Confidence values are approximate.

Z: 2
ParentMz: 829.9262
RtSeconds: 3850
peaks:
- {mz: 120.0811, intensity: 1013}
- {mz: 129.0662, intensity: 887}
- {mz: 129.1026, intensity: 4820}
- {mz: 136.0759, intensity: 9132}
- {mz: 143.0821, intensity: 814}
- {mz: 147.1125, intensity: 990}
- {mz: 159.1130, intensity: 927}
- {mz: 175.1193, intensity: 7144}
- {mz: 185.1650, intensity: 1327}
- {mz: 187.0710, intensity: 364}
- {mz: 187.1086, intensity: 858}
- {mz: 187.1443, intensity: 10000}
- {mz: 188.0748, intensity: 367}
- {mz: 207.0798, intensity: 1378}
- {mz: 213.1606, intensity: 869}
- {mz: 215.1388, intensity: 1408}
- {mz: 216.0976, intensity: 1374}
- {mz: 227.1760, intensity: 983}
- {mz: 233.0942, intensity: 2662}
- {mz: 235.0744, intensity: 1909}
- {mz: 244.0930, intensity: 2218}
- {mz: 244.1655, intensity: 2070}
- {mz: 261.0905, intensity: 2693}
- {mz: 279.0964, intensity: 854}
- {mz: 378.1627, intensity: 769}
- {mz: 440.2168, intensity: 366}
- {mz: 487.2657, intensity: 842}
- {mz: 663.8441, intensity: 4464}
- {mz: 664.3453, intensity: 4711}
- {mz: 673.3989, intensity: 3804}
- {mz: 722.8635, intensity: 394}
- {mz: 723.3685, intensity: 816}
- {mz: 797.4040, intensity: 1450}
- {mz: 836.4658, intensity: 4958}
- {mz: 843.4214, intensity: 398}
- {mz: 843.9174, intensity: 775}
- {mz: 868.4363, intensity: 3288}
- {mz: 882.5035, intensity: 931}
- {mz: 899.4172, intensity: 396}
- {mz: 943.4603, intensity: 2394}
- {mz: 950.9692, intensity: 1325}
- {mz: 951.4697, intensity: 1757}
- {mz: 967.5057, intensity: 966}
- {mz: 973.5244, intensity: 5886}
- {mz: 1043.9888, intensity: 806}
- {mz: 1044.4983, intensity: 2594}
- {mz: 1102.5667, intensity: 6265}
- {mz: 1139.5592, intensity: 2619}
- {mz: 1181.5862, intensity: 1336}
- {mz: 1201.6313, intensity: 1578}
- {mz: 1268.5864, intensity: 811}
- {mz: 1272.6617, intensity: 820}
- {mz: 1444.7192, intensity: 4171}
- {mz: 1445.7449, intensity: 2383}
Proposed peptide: TIGDAVEHYSQLGLR
Probability correct: 99%
Molecular formula: C72H115N21O24; Mass error: -2.7 ppm; Explained intensity: 52%; Backbone bonds with an ion: 8 of 14; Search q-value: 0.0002
Peak labels:
| m/z | ion |
|---|---|
| 187.1443 | a2 |
| 136.0759 | Imm-Y |
| 175.1193 | y1 |
| 1102.5667 | y9 |
| 973.5244 | y8 |
| 836.4658 | y7 |
| 1444.7192 | y13 |
| 673.3989 | y6 |
| 244.0930 | int. GDA |
| 244.1655 | a3 |
| 1201.6313 | y10 |
| 215.1388 | b2 |
| 216.0976 | int. SQ |
| 487.2657 | y8^2+ |
| 1272.6617 | y11 |
| 722.8635 | y13^2+ |
| 440.2168 | b5-H2O |
| 187.0710 | int. DA |

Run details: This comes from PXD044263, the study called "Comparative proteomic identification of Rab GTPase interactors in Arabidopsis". The biological material was derived from Arabidopsis thaliana. Sample conditions: strain: Col-0; material: roots; treatment: naphthyl acetic acid; dose: 5 µM; time: 3 days after treatment (17 days growth); medium: 0.3x Murashige and Skoog, 1% sucrose, liquid; extract: anti-GFP co-immunoprecipitation of crosslinked microsomes. Digested with trypsin. Run on Q Exactive.